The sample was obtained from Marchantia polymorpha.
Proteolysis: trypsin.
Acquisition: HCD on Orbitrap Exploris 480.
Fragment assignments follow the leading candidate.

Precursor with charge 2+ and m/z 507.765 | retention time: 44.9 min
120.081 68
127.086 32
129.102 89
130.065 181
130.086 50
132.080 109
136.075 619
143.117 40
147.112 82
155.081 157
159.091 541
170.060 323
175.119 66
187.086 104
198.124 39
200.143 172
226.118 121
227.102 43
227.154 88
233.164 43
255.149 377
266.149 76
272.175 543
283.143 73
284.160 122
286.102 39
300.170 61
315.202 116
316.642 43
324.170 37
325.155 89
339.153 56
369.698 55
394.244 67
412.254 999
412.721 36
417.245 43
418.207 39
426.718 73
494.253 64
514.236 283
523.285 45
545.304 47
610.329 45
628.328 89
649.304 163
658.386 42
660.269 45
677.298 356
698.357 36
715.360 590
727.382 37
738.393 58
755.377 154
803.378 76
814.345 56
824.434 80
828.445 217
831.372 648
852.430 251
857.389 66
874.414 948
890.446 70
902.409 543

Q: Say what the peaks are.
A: y1 = 147.112 | y3 = 315.202 | y4 = 412.254 | y6 = 628.328 | y7 = 715.360 | y8 = 828.445 | b2 = 300.170 | y1-18 = 129.102 | y1-17 = 130.086 | y4-18 = 394.244 | y5-18 = 523.285 | a2 = 272.175 | PPA internal = 266.149 | imm W = 159.091

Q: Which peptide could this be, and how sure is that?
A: WLSSEPPAK
How sure: almost certain, 99%
Close rivals: none